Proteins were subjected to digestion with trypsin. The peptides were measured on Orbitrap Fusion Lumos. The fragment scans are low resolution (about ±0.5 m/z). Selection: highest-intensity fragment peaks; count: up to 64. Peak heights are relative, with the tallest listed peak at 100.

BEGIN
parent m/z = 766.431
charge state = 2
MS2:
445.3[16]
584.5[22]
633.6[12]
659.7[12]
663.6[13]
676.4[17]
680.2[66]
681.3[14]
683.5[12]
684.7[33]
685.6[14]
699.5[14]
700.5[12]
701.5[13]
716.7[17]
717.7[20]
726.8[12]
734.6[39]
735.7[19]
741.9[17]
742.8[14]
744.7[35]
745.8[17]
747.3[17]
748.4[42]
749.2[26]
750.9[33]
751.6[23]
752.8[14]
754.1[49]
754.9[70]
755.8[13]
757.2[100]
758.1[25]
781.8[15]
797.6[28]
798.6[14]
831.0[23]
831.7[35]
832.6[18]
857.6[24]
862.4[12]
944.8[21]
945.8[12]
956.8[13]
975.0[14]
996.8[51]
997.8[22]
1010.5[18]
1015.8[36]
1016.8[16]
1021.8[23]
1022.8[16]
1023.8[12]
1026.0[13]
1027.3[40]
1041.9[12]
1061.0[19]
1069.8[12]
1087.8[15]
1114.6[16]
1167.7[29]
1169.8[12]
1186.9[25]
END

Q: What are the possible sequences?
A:
- TSTQVALSWLVAQK, probability 99%

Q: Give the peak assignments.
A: y9+ at 1015.8; y6+ at 744.7; y7+ at 831.7; b11+ at 1186.9; y8+ at 944.8; y7+ iso1 at 832.6; y6+ iso1 at 745.8; y9+ iso1 at 1016.8; b10+ at 1087.8; b7+ at 701.5; y8+ iso1 at 945.8; b7-H2O+ at 683.5; b11-NH3+ at 1169.8; b10-H2O+ at 1069.8

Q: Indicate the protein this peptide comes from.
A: NADP-dependent oxidoreductase domain-containing protein (SELMODRAFT_168066, D8R5J5), residues 297 to 310.

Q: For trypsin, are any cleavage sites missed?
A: None.

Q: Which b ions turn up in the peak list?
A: b7, b10 and b11.

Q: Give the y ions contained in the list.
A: y6, y7, y8 and y9.